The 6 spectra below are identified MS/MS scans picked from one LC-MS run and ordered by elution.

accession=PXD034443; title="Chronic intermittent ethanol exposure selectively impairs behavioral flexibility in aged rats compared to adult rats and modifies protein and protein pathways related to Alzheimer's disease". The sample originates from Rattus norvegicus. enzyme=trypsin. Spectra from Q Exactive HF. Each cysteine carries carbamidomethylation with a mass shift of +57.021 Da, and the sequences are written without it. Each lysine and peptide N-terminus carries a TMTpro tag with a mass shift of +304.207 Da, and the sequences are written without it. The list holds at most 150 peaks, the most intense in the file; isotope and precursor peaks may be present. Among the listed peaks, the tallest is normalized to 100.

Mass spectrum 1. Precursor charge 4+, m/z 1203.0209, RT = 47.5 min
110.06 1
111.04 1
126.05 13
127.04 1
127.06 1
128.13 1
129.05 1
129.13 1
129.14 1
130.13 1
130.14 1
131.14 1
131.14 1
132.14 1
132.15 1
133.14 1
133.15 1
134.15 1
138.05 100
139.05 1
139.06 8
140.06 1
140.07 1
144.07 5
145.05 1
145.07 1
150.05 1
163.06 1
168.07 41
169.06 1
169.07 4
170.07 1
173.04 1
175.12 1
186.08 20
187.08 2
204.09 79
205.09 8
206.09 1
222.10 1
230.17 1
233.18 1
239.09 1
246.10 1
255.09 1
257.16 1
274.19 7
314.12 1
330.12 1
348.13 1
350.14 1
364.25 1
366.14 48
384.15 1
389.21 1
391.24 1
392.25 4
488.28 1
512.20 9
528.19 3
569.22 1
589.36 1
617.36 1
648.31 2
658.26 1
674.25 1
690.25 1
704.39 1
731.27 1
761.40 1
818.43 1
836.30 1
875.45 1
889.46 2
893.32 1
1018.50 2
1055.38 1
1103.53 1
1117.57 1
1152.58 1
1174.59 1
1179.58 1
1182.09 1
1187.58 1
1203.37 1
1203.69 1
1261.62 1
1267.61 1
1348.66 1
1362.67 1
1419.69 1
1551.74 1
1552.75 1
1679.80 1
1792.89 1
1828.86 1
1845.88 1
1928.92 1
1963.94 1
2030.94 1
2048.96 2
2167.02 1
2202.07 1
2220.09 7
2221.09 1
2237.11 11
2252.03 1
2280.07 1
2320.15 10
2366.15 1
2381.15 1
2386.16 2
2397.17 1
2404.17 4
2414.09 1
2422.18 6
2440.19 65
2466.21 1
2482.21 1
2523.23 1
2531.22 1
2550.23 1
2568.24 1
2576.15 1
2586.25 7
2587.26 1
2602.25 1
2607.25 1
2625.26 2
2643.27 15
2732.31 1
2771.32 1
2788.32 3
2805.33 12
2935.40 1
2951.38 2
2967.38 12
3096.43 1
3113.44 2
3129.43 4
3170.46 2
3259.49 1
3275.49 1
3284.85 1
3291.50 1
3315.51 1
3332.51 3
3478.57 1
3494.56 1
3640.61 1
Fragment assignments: 175.12 [y1 +R], 274.19 [y2 +V], 648.31 [y5 +CVD], 889.46 [y7 +QI], 1018.50 [y8 +E], 1174.59 [y10 +GV], 1419.69 [y13 +GTS], 392.25 [b1 +S], 138.05 [HexNAc fragment], 144.07 [HexNAc fragment], 168.07 [HexNAc-2H2O], 186.08 [HexNAc-H2O], 204.09 [HexNAc], 366.14 [HexHexNAc], 512.20 [HexHexNAcFuc], 528.19 [Hex2HexNAc], 2237.11 [Y0], 2440.19 [Y1], 2586.25 [Y1+Fuc], 2643.27 [Y2], 2805.33 [Y3], 2967.38 [Y4], 3129.43 [Y5], 128.13 [tag reporter], 129.13 [tag reporter], 129.14 [tag reporter], 130.13 [tag reporter], 130.14 [tag reporter], 131.14 [tag reporter], 131.14 [tag reporter], 132.14 [tag reporter], 132.15 [tag reporter], 133.14 [tag reporter], 133.15 [tag reporter], 134.15 [tag reporter], 139.06 [HexNAc fragment isotope], 145.07 [HexNAc fragment isotope], 169.07 [HexNAc-2H2O isotope], 187.08 [HexNAc-H2O isotope], 205.09 [HexNAc isotope], 206.09 [HexNAc 2nd isotope], 2587.26 [Y1+Fuc isotope]
Peptide matches:
* SPQSNGTSGVEQICVDVR, glycosylated (about 2571 Da of glycan, composition uncertain), taking the precursor as the M+1 isotope peak | 90%

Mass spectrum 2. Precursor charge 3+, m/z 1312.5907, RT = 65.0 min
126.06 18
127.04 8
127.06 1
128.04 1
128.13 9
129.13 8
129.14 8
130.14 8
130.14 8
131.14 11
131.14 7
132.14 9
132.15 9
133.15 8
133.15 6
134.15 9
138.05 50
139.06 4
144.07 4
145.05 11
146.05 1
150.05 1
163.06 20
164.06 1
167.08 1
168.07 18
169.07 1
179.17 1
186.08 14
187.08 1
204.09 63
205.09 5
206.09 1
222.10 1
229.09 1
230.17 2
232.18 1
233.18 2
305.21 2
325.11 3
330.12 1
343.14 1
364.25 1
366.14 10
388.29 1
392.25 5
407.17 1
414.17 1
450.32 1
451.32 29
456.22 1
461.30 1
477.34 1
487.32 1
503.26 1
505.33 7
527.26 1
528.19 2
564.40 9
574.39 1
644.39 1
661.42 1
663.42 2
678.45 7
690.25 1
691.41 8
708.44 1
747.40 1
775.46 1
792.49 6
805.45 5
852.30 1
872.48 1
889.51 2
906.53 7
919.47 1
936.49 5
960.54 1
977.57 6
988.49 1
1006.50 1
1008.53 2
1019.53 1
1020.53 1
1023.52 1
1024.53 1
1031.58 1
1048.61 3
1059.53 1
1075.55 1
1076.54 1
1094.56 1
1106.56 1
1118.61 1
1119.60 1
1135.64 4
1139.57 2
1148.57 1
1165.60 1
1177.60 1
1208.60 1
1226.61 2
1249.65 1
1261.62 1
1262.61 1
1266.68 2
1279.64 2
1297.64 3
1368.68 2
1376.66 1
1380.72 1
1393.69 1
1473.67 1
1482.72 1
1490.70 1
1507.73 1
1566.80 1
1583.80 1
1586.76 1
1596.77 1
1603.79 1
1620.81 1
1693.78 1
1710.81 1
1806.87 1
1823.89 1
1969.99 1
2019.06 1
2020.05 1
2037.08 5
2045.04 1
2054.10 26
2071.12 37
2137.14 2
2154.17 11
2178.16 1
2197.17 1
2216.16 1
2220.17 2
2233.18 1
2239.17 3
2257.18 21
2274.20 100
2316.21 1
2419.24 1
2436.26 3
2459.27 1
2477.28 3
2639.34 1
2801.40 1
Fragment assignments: 451.32 [y1 +K], 564.40 [y2 +I], 678.45 [y3 +N], 792.49 [y4 +N], 906.53 [y5 +N], 977.57 [y6 +A], 1048.61 [y7 +A], 1135.64 [y8 +S], 1266.68 [y9 +M], 392.25 [b1 +S], 505.33 [b2 +L], 691.41 [b3 +W], 805.45 [b4 +N], 936.49 [b5 +M], 1094.56 [b7 +SA], 1165.60 [b8 +A], 1279.64 [b9 +N], 1393.69 [b10 +N], 1507.73 [b11 +N], 1620.81 [b12 +I], 889.51 [y5-17], 960.54 [y6-17], 1006.50 [b6-17], 1490.70 [b11-17], 1603.79 [b12-17], 477.34 [a2], 663.42 [a3], 138.05 [HexNAc fragment], 144.07 [HexNAc fragment], 168.07 [HexNAc-2H2O], 186.08 [HexNAc-H2O], 204.09 [HexNAc], 366.14 [HexHexNAc], 528.19 [Hex2HexNAc], 2071.12 [Y0], 2274.20 [Y1], 2477.28 [Y2], 229.09 [internal NN], 343.14 [internal NNN], 414.17 [internal ANNN], 456.22 [internal NNNI], 305.21 [whole tag], 128.13 [tag reporter], 129.13 [tag reporter], 129.14 [tag reporter], 130.14 [tag reporter], 130.14 [tag reporter], 131.14 [tag reporter], 131.14 [tag reporter], 132.14 [tag reporter], 132.15 [tag reporter], 133.15 [tag reporter], 133.15 [tag reporter], 134.15 [tag reporter], 139.06 [HexNAc fragment isotope], 169.07 [HexNAc-2H2O isotope], 187.08 [HexNAc-H2O isotope], 205.09 [HexNAc isotope], 206.09 [HexNAc 2nd isotope]
Peptide matches:
* SLWN[+1864.6342]MSAANNNIK | 90%
Modified residues: an N-glycan of composition HexNAc2Hex9 on N4
Precursor mass error: -0.4 ppm
Backbone bonds with an ion: 12 of 12
Order not shown by the fragments: none

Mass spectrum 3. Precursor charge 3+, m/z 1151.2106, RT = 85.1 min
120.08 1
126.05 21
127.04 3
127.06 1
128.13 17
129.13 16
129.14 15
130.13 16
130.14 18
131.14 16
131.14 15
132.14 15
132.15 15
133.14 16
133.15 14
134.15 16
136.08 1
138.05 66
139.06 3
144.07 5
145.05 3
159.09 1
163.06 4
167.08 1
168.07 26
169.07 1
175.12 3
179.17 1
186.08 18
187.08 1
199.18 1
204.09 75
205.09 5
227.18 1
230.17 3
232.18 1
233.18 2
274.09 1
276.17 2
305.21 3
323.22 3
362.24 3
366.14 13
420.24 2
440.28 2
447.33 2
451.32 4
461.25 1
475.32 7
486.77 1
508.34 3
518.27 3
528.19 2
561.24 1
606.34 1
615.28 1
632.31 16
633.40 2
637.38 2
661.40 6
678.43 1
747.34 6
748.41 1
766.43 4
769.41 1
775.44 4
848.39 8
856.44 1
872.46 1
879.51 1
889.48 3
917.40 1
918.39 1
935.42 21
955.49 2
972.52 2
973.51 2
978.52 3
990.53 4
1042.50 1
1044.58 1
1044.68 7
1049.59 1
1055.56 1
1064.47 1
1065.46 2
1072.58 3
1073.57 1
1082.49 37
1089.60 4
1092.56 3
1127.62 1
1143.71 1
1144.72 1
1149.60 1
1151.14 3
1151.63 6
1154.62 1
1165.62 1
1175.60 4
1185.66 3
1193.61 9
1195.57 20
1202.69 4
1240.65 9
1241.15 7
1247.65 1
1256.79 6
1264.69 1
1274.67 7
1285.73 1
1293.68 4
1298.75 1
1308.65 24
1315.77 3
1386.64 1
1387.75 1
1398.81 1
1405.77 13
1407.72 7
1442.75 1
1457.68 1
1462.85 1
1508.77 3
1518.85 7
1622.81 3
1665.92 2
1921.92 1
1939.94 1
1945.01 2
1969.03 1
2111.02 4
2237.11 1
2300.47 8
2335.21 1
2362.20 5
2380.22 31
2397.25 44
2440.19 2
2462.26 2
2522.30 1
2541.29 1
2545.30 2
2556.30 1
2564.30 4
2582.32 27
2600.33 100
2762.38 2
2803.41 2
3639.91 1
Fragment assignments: 175.12 [y1 +R], 276.17 [y2 +T], 518.27 [y5 +GGQ], 632.31 [y6 +N], 747.34 [y7 +D], 848.39 [y8 +T], 935.42 [y9 +S], 1082.49 [y10 +F], 1195.57 [y11 +I], 1308.65 [y12 +L], 1407.72 [y13 +V], 1508.77 [y14 +T], 1622.81 [y15 +N], 362.24 [b1 +G], 475.32 [b2 +L], 661.40 [b3 +W], 775.44 [b4 +N], 889.48 [b5 +N], 990.53 [b6 +T], 1089.60 [b7 +V], 1202.69 [b8 +L], 1315.77 [b9 +I], 1462.85 [b10 +F], 615.28 [y6-17], 918.39 [y9-17], 1064.47 [y10-18], 1065.46 [y10-17], 972.52 [b6-18], 973.51 [b6-17], 1072.58 [b7-17], 1185.66 [b8-17], 1298.75 [b9-17], 447.33 [a2], 633.40 [a3], 138.05 [HexNAc fragment], 144.07 [HexNAc fragment], 168.07 [HexNAc-2H2O], 186.08 [HexNAc-H2O], 204.09 [HexNAc], 366.14 [HexHexNAc], 528.19 [Hex2HexNAc], 2397.25 [Y0], 2600.33 [Y1], 2803.41 [Y2], 199.18 [internal LI-28], 227.18 [internal LI], 120.08 [Imm-F], 305.21 [whole tag], 128.13 [tag reporter], 129.13 [tag reporter], 129.14 [tag reporter], 130.13 [tag reporter], 130.14 [tag reporter], 131.14 [tag reporter], 131.14 [tag reporter], 132.14 [tag reporter], 132.15 [tag reporter], 133.14 [tag reporter], 133.15 [tag reporter], 134.15 [tag reporter], 139.06 [HexNAc fragment isotope], 169.07 [HexNAc-2H2O isotope], 187.08 [HexNAc-H2O isotope], 205.09 [HexNAc isotope]
Peptide matches:
* GLWN[+1054.3700]NTVLIFSTDNGGQTR | 90%
Modified residues: an N-glycan of composition HexNAc2Hex4 on N4
Precursor mass error: -0.3 ppm
Backbone bonds with an ion: 16 of 18
Order not shown by the fragments: G15-Q17

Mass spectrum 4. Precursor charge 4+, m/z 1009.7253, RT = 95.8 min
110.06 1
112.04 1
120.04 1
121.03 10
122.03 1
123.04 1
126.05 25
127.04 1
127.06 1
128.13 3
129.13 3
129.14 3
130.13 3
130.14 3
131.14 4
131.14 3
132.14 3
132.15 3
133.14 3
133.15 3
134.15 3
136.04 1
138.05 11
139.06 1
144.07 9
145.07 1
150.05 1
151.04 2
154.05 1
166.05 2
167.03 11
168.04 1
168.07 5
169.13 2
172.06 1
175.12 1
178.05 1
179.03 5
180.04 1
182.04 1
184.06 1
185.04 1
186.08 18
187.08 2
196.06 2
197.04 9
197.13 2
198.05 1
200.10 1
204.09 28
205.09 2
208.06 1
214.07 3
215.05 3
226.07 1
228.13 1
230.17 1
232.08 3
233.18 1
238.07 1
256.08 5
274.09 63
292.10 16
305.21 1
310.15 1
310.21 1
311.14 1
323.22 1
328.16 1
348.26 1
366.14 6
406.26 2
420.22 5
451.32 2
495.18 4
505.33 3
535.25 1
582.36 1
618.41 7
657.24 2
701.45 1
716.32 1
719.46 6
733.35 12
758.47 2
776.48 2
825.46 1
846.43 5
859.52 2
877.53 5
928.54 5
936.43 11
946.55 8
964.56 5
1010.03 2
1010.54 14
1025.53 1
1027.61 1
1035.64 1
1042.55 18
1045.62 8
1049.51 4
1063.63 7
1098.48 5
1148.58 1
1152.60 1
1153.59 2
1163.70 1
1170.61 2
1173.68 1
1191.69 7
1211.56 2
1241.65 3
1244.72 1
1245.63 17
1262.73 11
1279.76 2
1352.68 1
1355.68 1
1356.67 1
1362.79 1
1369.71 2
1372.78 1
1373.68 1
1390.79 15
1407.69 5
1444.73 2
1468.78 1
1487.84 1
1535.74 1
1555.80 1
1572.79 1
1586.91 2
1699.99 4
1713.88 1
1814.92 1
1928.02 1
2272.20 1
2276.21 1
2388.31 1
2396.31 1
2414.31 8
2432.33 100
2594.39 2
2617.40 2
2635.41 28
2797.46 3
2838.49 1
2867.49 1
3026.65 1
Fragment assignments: 420.22 [y4], 733.35 [y7 +PTD], 846.43 [y8 +L], 1042.55 [y10 +PV], 1170.61 [y11 +Q], 1241.65 [y12 +A], 1369.71 [y13 +Q], 1713.88 [y17], 1814.92 [y18 +T], 406.26 [b1 +T], 505.33 [b2 +V], 618.41 [b3 +L], 719.46 [b4 +T], 776.48 [b5 +G], 877.53 [b6 +T], 964.56 [b7 +S], 1063.63 [b8 +V], 1191.69 [b9 +Q], 1262.73 [b10 +A], 1390.79 [b11 +Q], 1586.91 [b13 +PV], 1699.99 [b14 +L], 1153.59 [y11-17], 758.47 [b5-18], 859.52 [b6-18], 946.55 [b7-18], 1045.62 [b8-18], 1035.64 [a8], 1163.70 [a9], 1362.79 [a11], 138.05 [HexNAc fragment], 144.07 [HexNAc fragment], 168.07 [HexNAc-2H2O], 186.08 [HexNAc-H2O], 204.09 [HexNAc], 274.09 [NeuAc-H2O], 292.10 [NeuAc], 366.14 [HexHexNAc], 657.24 [HexHexNAcNeuAc], 2432.33 [Y0], 2635.41 [Y1], 169.13 [internal PV-28], 197.13 [internal PV], 200.10 [internal QA], 228.13 [internal VQ], 310.21 [internal PVL], 328.16 [internal QAQ], 305.21 [whole tag], 128.13 [tag reporter], 129.13 [tag reporter], 129.14 [tag reporter], 130.13 [tag reporter], 130.14 [tag reporter], 131.14 [tag reporter], 131.14 [tag reporter], 132.14 [tag reporter], 132.15 [tag reporter], 133.14 [tag reporter], 133.15 [tag reporter], 134.15 [tag reporter], 139.06 [HexNAc fragment isotope], 145.07 [HexNAc fragment isotope], 187.08 [HexNAc-H2O isotope], 205.09 [HexNAc isotope]
Peptide matches:
* TVLTGTSVQAQPVLPTDSASR + O-linked sugar of composition HexNAc2Hex2NeuAc3 (+1603.551 Da) (site open) | 90%

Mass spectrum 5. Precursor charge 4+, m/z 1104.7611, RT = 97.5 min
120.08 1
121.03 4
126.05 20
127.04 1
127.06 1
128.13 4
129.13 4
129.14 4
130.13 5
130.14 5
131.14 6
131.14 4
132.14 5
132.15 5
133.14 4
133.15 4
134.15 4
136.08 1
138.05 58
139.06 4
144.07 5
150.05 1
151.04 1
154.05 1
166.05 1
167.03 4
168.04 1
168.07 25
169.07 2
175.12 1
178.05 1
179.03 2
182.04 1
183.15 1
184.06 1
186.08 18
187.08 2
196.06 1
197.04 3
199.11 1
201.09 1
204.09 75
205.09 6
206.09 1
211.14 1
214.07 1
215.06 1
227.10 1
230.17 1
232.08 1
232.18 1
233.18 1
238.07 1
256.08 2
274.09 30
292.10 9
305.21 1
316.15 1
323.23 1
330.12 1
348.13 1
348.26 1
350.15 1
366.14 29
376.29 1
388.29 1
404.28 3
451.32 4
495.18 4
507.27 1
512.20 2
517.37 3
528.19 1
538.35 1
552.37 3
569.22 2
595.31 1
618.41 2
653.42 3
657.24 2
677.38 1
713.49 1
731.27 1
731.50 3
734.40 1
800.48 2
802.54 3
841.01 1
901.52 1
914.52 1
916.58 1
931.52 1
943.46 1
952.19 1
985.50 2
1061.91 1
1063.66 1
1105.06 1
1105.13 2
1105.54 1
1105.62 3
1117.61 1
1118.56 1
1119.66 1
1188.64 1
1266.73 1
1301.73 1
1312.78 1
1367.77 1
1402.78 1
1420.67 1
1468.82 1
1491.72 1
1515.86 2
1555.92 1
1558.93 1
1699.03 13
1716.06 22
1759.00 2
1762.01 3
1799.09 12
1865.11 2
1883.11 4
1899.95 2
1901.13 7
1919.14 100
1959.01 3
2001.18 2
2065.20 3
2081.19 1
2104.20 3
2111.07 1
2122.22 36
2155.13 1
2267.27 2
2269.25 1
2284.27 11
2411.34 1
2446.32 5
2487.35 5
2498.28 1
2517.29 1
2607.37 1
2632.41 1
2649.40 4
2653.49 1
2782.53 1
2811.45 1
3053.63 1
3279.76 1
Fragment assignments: 451.32 [y1 +K], 552.37 [y2 +T], 653.42 [y3 +T], 800.48 [y4 +F], 404.28 [b1 +V], 517.37 [b2 +L], 618.41 [b3 +T], 731.50 [b4 +L], 802.54 [b5 +A], 1063.66 [b7 +NF], 138.05 [HexNAc fragment], 144.07 [HexNAc fragment], 168.07 [HexNAc-2H2O], 186.08 [HexNAc-H2O], 204.09 [HexNAc], 274.09 [NeuAc-H2O], 292.10 [NeuAc], 366.14 [HexHexNAc], 512.20 [HexHexNAcFuc], 528.19 [Hex2HexNAc], 657.24 [HexHexNAcNeuAc], 1716.06 [Y0], 1919.14 [Y1], 2065.20 [Y1+Fuc], 2122.22 [Y2], 2284.27 [Y3], 2446.32 [Y4], 305.21 [whole tag], 128.13 [tag reporter], 129.13 [tag reporter], 129.14 [tag reporter], 130.13 [tag reporter], 130.14 [tag reporter], 131.14 [tag reporter], 131.14 [tag reporter], 132.14 [tag reporter], 132.15 [tag reporter], 133.14 [tag reporter], 133.15 [tag reporter], 134.15 [tag reporter], 139.06 [HexNAc fragment isotope], 169.07 [HexNAc-2H2O isotope], 187.08 [HexNAc-H2O isotope], 205.09 [HexNAc isotope], 206.09 [HexNAc 2nd isotope]
Peptide matches:
* VLTLANFTTK plus an N-glycan near 2700 Da; its composition is open | 90%

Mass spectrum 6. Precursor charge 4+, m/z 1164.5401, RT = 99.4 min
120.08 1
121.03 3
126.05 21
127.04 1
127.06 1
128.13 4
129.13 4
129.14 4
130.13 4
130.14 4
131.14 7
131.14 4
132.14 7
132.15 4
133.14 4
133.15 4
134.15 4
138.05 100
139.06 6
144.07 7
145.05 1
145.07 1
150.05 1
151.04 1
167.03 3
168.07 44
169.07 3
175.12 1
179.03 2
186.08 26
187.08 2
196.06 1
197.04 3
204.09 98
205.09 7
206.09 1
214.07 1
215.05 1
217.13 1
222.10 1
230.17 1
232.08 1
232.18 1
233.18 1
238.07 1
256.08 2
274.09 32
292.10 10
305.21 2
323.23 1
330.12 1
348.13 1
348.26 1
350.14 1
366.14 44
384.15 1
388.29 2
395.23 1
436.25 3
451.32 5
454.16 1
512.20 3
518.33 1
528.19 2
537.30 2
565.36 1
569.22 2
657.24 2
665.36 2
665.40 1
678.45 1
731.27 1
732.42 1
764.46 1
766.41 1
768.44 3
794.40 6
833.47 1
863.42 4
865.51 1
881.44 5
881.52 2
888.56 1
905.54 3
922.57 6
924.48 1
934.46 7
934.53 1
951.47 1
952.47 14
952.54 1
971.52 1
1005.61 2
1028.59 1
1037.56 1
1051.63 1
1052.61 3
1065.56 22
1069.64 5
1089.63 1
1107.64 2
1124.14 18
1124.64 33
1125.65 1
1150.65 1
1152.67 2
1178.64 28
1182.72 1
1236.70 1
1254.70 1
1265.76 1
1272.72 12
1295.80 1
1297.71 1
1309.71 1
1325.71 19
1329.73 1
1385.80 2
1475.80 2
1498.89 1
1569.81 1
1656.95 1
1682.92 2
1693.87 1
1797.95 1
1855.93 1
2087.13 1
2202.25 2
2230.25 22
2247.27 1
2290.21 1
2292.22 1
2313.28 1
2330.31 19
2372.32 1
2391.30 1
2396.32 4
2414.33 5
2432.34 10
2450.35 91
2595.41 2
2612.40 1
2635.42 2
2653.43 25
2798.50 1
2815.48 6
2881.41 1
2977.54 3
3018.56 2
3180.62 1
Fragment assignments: 451.32 [y1 +K], 565.36 [y2 +N], 922.57 [y5 +PFL], 1069.64 [y6 +F], 1182.72 [y7 +I], 436.25 [b1 +M], 537.30 [b2 +T], 665.36 [b3 +Q], 794.40 [b4 +E], 881.44 [b5 +S], 952.47 [b6 +A], 1065.56 [b7 +L], 1178.64 [b8 +I], 1325.71 [b9 +F], 1682.92 [b12 +PFL], 905.54 [y5-17], 1052.61 [y6-17], 863.42 [b5-18], 934.46 [b6-18], 766.41 [a4], 924.48 [a6], 1037.56 [a7], 1150.65 [a8], 1297.71 [a9], 138.05 [HexNAc fragment], 144.07 [HexNAc fragment], 168.07 [HexNAc-2H2O], 186.08 [HexNAc-H2O], 204.09 [HexNAc], 274.09 [NeuAc-H2O], 292.10 [NeuAc], 366.14 [HexHexNAc], 528.19 [Hex2HexNAc], 657.24 [HexHexNAcNeuAc], 1124.14 [Y0^2], 2247.27 [Y0], 2450.35 [Y1], 2653.43 [Y2], 2815.48 [Y3], 2977.54 [Y4], 120.08 [Imm-F], 305.21 [whole tag], 128.13 [tag reporter], 129.13 [tag reporter], 129.14 [tag reporter], 130.13 [tag reporter], 130.14 [tag reporter], 131.14 [tag reporter], 131.14 [tag reporter], 132.14 [tag reporter], 132.15 [tag reporter], 133.14 [tag reporter], 133.15 [tag reporter], 134.15 [tag reporter], 139.06 [HexNAc fragment isotope], 145.07 [HexNAc fragment isotope], 169.07 [HexNAc-2H2O isotope], 187.08 [HexNAc-H2O isotope], 205.09 [HexNAc isotope], 206.09 [HexNAc 2nd isotope], 1124.64 [Y0^2 isotope]
Peptide matches:
* MTQESALIFPFLNK plus an N-glycan near 2408 Da; its composition is open | 90%